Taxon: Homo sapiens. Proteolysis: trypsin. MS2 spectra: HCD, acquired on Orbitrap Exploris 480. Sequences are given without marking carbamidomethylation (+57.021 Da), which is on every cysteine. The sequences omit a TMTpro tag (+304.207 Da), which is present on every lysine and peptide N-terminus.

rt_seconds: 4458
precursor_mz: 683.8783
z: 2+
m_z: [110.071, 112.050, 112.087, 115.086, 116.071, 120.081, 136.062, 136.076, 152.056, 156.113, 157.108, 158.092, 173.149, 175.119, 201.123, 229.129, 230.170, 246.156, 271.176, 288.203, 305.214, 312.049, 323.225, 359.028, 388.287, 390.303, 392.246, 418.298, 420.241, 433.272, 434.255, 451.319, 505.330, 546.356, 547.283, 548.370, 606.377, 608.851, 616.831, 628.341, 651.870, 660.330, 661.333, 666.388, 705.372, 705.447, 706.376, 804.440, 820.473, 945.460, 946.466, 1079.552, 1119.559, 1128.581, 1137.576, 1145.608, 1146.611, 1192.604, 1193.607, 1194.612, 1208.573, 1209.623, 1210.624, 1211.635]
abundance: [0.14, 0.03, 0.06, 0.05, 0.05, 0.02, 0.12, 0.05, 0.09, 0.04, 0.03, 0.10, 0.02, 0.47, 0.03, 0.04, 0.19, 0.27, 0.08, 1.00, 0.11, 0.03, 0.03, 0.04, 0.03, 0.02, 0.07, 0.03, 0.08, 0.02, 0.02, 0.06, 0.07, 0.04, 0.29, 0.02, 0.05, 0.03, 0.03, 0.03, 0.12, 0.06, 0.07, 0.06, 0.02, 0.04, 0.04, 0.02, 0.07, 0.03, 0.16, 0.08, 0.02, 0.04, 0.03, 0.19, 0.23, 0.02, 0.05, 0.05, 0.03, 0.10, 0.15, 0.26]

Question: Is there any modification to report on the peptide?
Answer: No, none.

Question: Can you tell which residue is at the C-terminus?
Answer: R = arginine.

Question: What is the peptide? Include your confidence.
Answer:
1. SLTVDSGDIR (high, 99%)

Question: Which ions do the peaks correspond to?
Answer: 175.12 (y1), 288.20 (y2), 547.28 (y5), 392.25 (b1), 505.33 (b2), 606.38 (b3), 705.45 (b4), 820.47 (b5), 1079.55 (b8), 157.11 (y1-H2O), 158.09 (y1-NH3), 271.18 (y2-NH3), 112.09 (immonium R-NH3), 305.21 (whole tag)

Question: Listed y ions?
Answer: y1, y2 and y5.

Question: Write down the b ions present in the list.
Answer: b1, b2, b3, b4, b5 and b8.

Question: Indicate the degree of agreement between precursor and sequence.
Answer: Compared with the calculated m/z (683.8785), the error amounts to -0.3 ppm.

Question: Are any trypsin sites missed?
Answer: Zero.